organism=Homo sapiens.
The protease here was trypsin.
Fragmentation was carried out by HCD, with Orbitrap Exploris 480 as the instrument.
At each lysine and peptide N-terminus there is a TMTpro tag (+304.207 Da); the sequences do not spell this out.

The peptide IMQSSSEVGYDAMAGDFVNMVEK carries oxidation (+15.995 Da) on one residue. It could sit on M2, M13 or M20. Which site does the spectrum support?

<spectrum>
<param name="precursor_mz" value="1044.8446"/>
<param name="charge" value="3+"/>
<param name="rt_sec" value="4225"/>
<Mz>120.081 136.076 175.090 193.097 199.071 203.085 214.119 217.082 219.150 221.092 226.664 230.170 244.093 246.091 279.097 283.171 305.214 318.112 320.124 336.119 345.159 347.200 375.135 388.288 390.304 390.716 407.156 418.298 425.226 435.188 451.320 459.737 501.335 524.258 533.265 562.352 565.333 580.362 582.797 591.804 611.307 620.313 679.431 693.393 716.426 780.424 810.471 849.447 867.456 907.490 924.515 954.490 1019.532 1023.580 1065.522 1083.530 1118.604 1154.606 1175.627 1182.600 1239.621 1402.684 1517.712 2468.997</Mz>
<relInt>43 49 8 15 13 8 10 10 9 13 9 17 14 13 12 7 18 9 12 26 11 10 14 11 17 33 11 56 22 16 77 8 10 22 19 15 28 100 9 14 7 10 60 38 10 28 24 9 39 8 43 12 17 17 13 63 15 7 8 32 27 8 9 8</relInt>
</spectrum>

Fits M2, not M13: b3 at 693.393, b5 at 867.456 and b7 at 1083.530. b5 at 867.456, y5 at 924.515 and b7 at 1083.530 can be explained by M2 but not by M20. The modified site is M2, giving IM[+15.9949]QSSSEVGYDAMAGDFVNMVEK.

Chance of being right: 99%
Fragment matches: y1 = 451.320, y2 = 580.362, y3 = 679.431, y4 = 810.471, y5 = 924.515, y6 = 1023.580, b1 = 418.298, b2 = 565.333, b3 = 693.393, b4 = 780.424, b5 = 867.456, b6 = 954.490, b7 = 1083.530, b8 = 1182.600, b9 = 1239.621, b10 = 1402.684, b11 = 1517.712, y2-H2O = 562.352, y5-NH3 = 907.490, b2-CH4SO = 501.335, b4-CH4SO = 716.426, b5-H2O = 849.447, b7-CH4SO = 1019.532, b7-H2O = 1065.522, b8-CH4SO = 1118.604, b9-CH4SO = 1175.627, a1 = 390.304, a8 = 1154.606, internal AM-CO = 175.090, internal GY-CO = 193.097, internal SE-H2O = 199.071, internal AM = 203.085, internal VN = 214.119, internal SE = 217.082, internal GY = 221.092, internal AGD = 244.093, internal NM = 246.091, internal YD = 279.097, internal DAM = 318.112, internal GDF = 320.124, internal GYD = 336.119, internal VNM = 345.159, internal MAGD = 375.135, internal GYDA = 407.156, internal VGYD = 435.188, imm(F) = 120.081, imm(Y) = 136.076, cleaved tag = 305.214